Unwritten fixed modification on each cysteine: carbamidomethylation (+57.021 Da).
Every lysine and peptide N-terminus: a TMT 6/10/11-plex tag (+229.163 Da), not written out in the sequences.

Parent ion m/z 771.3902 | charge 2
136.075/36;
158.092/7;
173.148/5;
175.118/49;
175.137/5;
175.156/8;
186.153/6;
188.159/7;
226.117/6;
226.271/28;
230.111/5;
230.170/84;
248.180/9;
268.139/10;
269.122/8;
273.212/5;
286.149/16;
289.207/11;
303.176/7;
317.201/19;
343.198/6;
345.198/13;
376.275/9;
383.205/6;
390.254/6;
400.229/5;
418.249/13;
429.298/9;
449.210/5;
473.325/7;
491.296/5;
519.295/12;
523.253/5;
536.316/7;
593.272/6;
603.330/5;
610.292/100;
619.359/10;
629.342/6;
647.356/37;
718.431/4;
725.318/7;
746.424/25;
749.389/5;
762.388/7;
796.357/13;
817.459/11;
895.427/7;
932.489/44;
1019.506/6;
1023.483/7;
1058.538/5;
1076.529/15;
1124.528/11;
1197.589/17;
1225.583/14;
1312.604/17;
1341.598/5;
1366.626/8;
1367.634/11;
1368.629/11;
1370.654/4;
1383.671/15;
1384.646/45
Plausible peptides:
#1 STTQVADSGYQR, 99%
Mods: only the fixed ones | Chemical formula: C61[13C]4H105N18[15N]O24 | Monoisotopic mass: 1540.7684 Da | Source protein: Exocyst complex component 4 (EXOC4, Q96A65) | Position in protein: 314-325 | Species: Homo sapiens
Fragment assignments: Y immonium at 136.075 | y1-NH3 at 158.092 | y1 at 175.118 | internal-TQ at 230.111 | cleaved tag at 230.170 | y2-NH3 at 286.149 | a1 at 289.207 | y2 at 303.176 | b1 at 317.201 | a2 at 390.254 | b2 at 418.249 | y3-NH3 at 449.210 | a3 at 491.296 | b3 at 519.295 | y5-NH3 at 593.272 | y5 at 610.292 | a4 at 619.359 | b4-H2O at 629.342 | b4 at 647.356 | a5 at 718.431 | y6 at 725.318 | b5 at 746.424 | parent-H2O 2+ at 762.388 | y7 at 796.357 | b6 at 817.459 | y8 at 895.427 | b7 at 932.489 | b8 at 1019.506 | y9 at 1023.483 | b9-H2O at 1058.538 | b9 at 1076.529 | y10 at 1124.528 | y11 at 1225.583

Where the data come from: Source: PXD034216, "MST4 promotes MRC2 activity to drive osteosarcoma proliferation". Sample species: Homo sapiens. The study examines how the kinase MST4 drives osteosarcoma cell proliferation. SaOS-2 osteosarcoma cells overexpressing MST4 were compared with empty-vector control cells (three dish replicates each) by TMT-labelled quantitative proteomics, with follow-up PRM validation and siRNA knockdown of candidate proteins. Protein cleavage by trypsin. Spectra were acquired by HCD fragmentation; the instrument was Orbitrap Fusion.